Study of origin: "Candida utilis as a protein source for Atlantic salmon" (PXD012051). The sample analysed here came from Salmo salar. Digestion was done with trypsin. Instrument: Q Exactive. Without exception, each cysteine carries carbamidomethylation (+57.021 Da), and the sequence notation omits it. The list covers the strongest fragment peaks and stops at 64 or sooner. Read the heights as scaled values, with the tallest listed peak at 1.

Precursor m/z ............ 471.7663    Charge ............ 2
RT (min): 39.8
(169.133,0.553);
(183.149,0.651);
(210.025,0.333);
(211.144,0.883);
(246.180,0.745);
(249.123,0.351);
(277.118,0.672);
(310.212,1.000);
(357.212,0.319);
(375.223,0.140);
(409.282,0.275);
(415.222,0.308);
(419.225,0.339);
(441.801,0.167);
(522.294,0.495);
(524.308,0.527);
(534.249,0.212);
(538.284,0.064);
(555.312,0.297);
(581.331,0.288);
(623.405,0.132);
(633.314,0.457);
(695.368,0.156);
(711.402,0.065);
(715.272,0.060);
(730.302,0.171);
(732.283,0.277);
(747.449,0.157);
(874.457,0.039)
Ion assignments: 534.249 is y4; 633.314 is y5 +V; 415.222 is y7^2 +PV; 211.144 is b2 +LP; 310.212 is b3 +V; 409.282 is b4 +V; 183.149 is a2
ID: LPVVEETR 0.90
Modifications: none; Precursor error: -0.2 ppm; Explained intensity: 37%; Cleavages seen: 4 of 7; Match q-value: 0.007; From protein: Phospholipase DDHD1 isoform X1 (LOC106608167, A0ABM3F127); Protein positions: 800-807; Organism: Salmo salar; Precursor neutral mass: 941.518 Da; Residues whose order the peaks leave open: E5-R8